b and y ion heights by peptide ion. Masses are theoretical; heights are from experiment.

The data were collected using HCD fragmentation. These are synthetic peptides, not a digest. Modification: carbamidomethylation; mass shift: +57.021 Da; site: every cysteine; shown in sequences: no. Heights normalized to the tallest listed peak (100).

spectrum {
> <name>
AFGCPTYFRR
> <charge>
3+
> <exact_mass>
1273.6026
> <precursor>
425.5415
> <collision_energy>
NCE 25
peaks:
ion 175.119: 1 (y(1))
ion 219.113: 5 (b(2))
ion 420.230: 12 (y(6)^2)
ion 500.245: 6 (y(7)^2)
ion 528.756: 100 (y(8)^2)
ion 602.290: 17 (y(9)^2)
}

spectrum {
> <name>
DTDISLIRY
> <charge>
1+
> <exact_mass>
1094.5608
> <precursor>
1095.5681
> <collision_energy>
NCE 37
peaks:
ion 182.081: 2 (y(1))
ion 217.082: 21 (b(2))
ion 332.109: 80 (b(3))
ion 338.182: 15 (y(2))
ion 445.193: 23 (b(4))
ion 451.266: 7 (y(3))
ion 532.225: 38 (b(5))
ion 564.350: 5 (y(4))
ion 645.309: 9 (b(6))
ion 651.382: 10 (y(5))
ion 764.466: 100 (y(6))
ion 879.493: 7 (y(7))
ion 914.494: 13 (b(8))
ion 980.541: 35 (y(8))
}

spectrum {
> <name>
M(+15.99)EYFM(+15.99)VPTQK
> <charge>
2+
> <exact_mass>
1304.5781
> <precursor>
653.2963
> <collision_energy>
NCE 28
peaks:
ion 147.113: 9 (y(1))
ion 275.171: 8 (y(2))
ion 277.085: 39 (b(2))
ion 376.219: 8 (y(3))
ion 433.726: 3 (y(7)^2)
ion 440.149: 45 (b(3))
ion 473.272: 100 (y(4))
ion 515.257: 6 (y(8)^2)
ion 572.340: 22 (y(5))
ion 587.217: 7 (b(4))
ion 719.376: 30 (y(6))
ion 734.252: 10 (b(5))
ion 833.321: 13 (b(6))
ion 866.444: 54 (y(7))
ion 1029.507: 55 (y(8))
ion 1158.550: 8 (y(9))
}

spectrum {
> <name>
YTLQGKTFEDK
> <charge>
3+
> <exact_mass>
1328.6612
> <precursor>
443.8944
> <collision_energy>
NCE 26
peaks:
ion 147.113: 7 (y(1))
ion 262.140: 18 (y(2))
ion 265.118: 19 (b(2))
ion 391.182: 1 (y(3))
ion 412.711: 9 (y(7)^2)
ion 476.740: 24 (y(8)^2)
ion 533.282: 95 (y(9)^2)
ion 538.251: 5 (y(4))
ion 563.282: 1 (b(5))
ion 583.806: 100 (y(10)^2)
ion 639.298: 11 (y(5))
ion 824.415: 25 (y(7))
ion 952.473: 12 (y(8))
}